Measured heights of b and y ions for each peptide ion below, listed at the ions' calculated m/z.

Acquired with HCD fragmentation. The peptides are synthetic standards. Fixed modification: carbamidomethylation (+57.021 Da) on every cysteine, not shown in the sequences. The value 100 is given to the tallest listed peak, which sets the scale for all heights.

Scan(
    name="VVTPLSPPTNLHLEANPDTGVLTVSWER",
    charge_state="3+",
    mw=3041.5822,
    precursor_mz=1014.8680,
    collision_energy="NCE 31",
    productMz=[175.119, 199.144, 300.192, 397.245, 490.241, 577.273, 597.361, 676.341, 680.349, 777.389, 890.473, 962.482, 989.541, 1046.563, 1147.611, 1223.622, 1262.638, 1267.138, 1323.680, 1359.690, 1372.206, 1473.733, 1544.770, 1673.813, 1786.897],
    y=[13, 53, 17, 3, 5, 19, 3, 12, 8, 28, 35, 8, 11, 19, 35, 100, 7, 27, 3, 49, 15, 15, 11, 8, 3],
    assignment=["y1", "b2", "b3", "b4", "y3", "y4", "b6", "y5", "y12 2+", "y6", "y7", "y17 2+", "y8", "y9", "y10", "y22 2+", "y11", "y23 2+", "y24 2+", "y12", "y25 2+", "y13", "y14", "y15", "y16"]
)

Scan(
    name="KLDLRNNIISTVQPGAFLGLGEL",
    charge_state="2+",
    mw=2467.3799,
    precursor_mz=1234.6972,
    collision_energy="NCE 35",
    productMz=[132.102, 242.186, 431.250, 488.271, 601.356, 626.398, 634.870, 684.404, 740.441, 748.424, 796.960, 825.470, 854.484, 860.989, 934.523, 967.568, 973.535, 991.065, 1019.576, 1076.118, 1080.652, 1101.594, 1167.684, 1169.150, 1268.732, 1367.801, 1495.859],
    y=[6, 2, 15, 20, 27, 11, 11, 14, 7, 48, 9, 10, 18, 30, 16, 27, 100, 12, 13, 6, 45, 5, 12, 3, 15, 32, 44],
    assignment=["y1", "b2", "y4", "y5", "y6", "b5", "b11 2+", "b12 2+", "b6", "y7", "b14 2+", "b15 2+", "b7", "b16 2+", "b17 2+", "b8", "y10", "b18 2+", "b19 2+", "b20 2+", "b9", "y11", "b10", "b22 2+", "b11", "b12", "b13"]
)

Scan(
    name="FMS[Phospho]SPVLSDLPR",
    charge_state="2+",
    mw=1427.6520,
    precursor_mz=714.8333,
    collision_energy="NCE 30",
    productMz=[175.119, 272.172, 279.116, 385.256, 446.115, 448.764, 492.280, 500.283, 587.315, 700.399, 799.467, 896.520, 983.552, 1150.550],
    y=[9, 18, 21, 21, 9, 13, 4, 25, 46, 36, 18, 100, 25, 23],
    assignment=["y1", "y2", "b2", "y3", "b3", "y8 2+", "y9 2+", "y4", "y5", "y6", "y7", "y8", "y9", "y10"]
)

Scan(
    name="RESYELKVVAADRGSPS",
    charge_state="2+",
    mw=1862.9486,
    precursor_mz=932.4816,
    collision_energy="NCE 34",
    productMz=[203.103, 286.151, 503.257, 536.246, 588.325, 618.284, 665.289, 681.357, 689.321, 759.407, 760.358, 778.373, 787.918, 831.434, 859.427, 879.960, 906.468, 958.495, 1005.536, 1086.590, 1104.605, 1175.642, 1199.674, 1246.679, 1328.717, 1361.706, 1491.780, 1578.812, 1707.855],
    y=[60, 12, 100, 6, 6, 10, 41, 6, 8, 53, 22, 25, 9, 20, 36, 22, 25, 31, 11, 26, 13, 10, 28, 5, 12, 46, 9, 12, 9],
    assignment=["y2", "b2", "y5", "b4", "b10 2+", "y6", "b5", "b12 2+", "y7", "b13 2+", "y8", "b6", "b14 2+", "b15 2+", "y9", "b16 2+", "b7", "y10", "b8", "y11", "b9", "b10", "y12", "b11", "y13", "b12", "y14", "y15", "y16"]
)

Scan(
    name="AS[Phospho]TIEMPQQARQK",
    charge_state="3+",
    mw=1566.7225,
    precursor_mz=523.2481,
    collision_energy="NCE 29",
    productMz=[147.113, 239.043, 275.171, 379.717, 428.243, 431.272, 493.764, 502.310, 558.285, 614.827, 630.368, 665.351, 758.427, 855.480, 986.520, 1115.563],
    y=[9, 4, 3, 3, 100, 8, 67, 16, 94, 52, 21, 10, 9, 80, 15, 10],
    assignment=["y1", "b2", "y2", "y6 2+", "y7 2+", "y3", "y8 2+", "y4", "y9 2+", "y10 2+", "y5", "y11 2+", "y6", "y7", "y8", "y9"]
)

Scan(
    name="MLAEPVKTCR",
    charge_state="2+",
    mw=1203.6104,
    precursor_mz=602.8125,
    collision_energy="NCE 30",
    productMz=[175.119, 245.132, 316.169, 335.150, 380.710, 445.212, 480.750, 537.292, 542.264, 564.292, 663.361, 760.413, 889.456, 960.493, 1073.577],
    y=[5, 33, 27, 2, 26, 12, 24, 18, 1, 9, 5, 100, 18, 41, 4],
    assignment=["y1", "b2", "b3", "y2", "y6 2+", "b4", "y8 2+", "y9 2+", "b5", "y4", "y5", "y6", "y7", "y8", "y9"]
)

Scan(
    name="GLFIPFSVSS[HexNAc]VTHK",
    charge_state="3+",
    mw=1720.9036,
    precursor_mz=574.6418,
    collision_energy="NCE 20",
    productMz=[171.113, 318.181, 431.265, 646.330, 702.872, 776.406, 861.431, 1291.653],
    y=[22, 33, 12, 100, 28, 78, 1, 1],
    assignment=["b2", "b3", "b4", "y10 2+", "y11 2+", "y12 2+", "y6", "y10"]
)

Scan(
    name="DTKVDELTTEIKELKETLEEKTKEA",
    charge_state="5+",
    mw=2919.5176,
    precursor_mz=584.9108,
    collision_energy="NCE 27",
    productMz=[344.661, 353.193, 435.901, 444.245, 451.727, 473.596, 524.780, 559.309, 576.335, 589.301, 597.003, 640.018, 673.700, 688.315, 707.383, 739.390, 745.077, 751.883, 774.412, 801.399, 838.459, 872.472, 959.523],
    y=[5, 11, 2, 3, 13, 15, 3, 17, 10, 6, 13, 23, 100, 46, 93, 6, 12, 5, 4, 18, 4, 4, 3],
    assignment=["b6 2+", "y6 2+", "y11 3+", "b4", "b8 2+", "y12 3+", "y9 2+", "y14 3+", "y5", "y10 2+", "y15 3+", "y16 3+", "y17 3+", "b6", "y18 3+", "b19 3+", "y19 3+", "b13 2+", "y13 2+", "b7", "y14 2+", "b15 2+", "y16 2+"]
)

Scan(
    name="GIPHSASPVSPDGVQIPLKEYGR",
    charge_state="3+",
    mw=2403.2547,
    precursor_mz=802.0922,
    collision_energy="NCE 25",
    productMz=[431.743, 563.294, 630.359, 650.326, 715.357, 736.399, 771.899, 779.915, 862.478, 877.975, 921.491, 957.010, 1000.526, 1069.055, 1103.621],
    y=[33, 17, 33, 33, 33, 33, 17, 33, 100, 83, 50, 33, 83, 17, 17],
    assignment=["y7 2+", "b6", "y11 2+", "b7", "b15 2+", "y13 2+", "b16 2+", "y14 2+", "y7", "y16 2+", "y17 2+", "y18 2+", "y19 2+", "y20 2+", "y9"]
)

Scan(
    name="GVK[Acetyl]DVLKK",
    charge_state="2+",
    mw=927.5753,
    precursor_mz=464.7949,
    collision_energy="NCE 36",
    productMz=[147.113, 157.097, 275.208, 327.203, 386.750, 388.292, 436.284, 442.230, 487.360, 541.298, 602.387, 772.493],
    y=[85, 42, 80, 26, 53, 37, 5, 22, 32, 11, 70, 100],
    assignment=["y1", "b2", "y2", "b3", "y6 2+", "y3", "y7 2+", "b4", "y4", "b5", "y5", "y6"]
)